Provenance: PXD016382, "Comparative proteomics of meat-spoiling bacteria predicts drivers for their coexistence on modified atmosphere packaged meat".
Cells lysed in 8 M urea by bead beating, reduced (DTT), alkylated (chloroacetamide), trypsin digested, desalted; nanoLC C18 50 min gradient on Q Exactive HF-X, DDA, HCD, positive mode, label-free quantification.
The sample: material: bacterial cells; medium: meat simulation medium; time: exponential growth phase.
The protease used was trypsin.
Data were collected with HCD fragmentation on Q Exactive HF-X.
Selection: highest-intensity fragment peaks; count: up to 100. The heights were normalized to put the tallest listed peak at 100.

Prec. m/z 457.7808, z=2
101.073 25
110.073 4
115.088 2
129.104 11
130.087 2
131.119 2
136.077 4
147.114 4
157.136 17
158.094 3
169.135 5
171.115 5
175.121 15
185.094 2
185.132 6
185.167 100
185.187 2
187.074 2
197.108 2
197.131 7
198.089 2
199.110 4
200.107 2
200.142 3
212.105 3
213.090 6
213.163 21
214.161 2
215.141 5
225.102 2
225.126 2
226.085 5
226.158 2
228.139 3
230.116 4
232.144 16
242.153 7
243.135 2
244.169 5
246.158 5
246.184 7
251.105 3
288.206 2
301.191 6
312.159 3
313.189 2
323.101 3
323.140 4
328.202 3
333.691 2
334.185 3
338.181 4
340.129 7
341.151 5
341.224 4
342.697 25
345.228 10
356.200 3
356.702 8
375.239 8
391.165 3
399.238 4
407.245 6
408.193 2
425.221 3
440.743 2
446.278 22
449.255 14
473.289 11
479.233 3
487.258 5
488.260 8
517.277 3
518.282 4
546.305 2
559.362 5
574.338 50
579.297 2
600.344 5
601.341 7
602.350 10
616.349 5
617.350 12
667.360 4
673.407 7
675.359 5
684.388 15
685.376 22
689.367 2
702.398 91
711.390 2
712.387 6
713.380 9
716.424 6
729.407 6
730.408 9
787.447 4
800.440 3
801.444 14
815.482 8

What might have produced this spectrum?
#1 VIQTQLGR, probability 99%

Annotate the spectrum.
175.121 → y1 +R
232.144 → y2 +G
345.228 → y3 +L
473.289 → y4 +Q
574.338 → y5 +T
702.398 → y6 +Q
815.482 → y7 +I
213.163 → b2 +VI
341.224 → b3 +Q
158.094 → y1-NH3
328.202 → y3-NH3
684.388 → y6-H2O
685.376 → y6-NH3
342.697 → y6-H2O(2+)
399.238 → y7-H2O(2+)
185.167 → a2
171.115 → internal LG
212.105 → internal QT-H2O
230.116 → internal QT
242.153 → internal IQ
101.073 → Imm-Q
Likely co-fragmented peptide: LAQLGEGPK/2 at m/z 456.77, with y1 147.114, b2 185.132, y2 244.169, y3 301.191, b3 313.189, y5 487.258, y6 600.344